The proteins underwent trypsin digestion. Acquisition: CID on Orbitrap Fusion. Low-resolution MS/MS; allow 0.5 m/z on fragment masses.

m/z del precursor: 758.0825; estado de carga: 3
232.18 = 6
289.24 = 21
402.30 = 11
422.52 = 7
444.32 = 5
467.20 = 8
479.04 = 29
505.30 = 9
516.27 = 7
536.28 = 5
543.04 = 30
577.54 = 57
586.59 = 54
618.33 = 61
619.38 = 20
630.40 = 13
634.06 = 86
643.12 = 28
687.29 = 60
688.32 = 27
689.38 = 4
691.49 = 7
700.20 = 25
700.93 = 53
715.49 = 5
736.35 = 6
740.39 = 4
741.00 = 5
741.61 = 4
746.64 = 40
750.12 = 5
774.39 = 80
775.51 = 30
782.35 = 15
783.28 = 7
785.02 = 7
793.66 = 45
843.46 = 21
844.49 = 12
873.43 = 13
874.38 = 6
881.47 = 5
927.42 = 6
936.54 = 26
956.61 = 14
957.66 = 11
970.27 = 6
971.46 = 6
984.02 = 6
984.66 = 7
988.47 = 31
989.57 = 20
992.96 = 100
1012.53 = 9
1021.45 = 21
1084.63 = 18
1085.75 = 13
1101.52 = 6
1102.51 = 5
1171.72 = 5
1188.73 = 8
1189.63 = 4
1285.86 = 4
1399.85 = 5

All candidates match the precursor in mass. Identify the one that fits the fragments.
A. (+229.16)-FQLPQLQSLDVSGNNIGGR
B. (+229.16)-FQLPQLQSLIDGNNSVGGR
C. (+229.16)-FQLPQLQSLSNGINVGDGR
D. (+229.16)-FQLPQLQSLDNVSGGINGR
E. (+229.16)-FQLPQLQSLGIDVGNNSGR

(+229.16)-FQLPQLQSLDVSGNNIGGR, labeled A.

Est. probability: 0.99
Peak identities:
y2 232.18
y3 289.24
y4 402.30
y5 516.27
y6 630.40
y7 687.29
y8 774.39
y9 873.43
y10 988.47
y11 1101.52
y12 1188.73
b2 505.30
b3 618.33
b5 843.46
b6 956.61
b6^2+ 479.04
b7 1084.63
b8 1171.72
b9^2+ 643.12
b10 1399.85
b11^2+ 750.12
b12^2+ 793.66
b16^2+ 992.96
b17^2+ 1021.45
y10-NH3 971.46
b9-H2O^2+ 634.06
b10-H2O^2+ 691.49
b11-H2O^2+ 741.00
b7^2+ or y11-NH3^2+ 543.04
b17-H2O^2+ or b17-NH3^2+ 1012.53
b3 iso1 619.38
y7 iso1 688.32
y8 iso1 775.51
b5 iso1 844.49
y9 iso1 874.38
b6 iso1 957.66
y10 iso1 989.57
b7 iso1 1085.75
y11 iso1 1102.51
y12 iso1 1189.63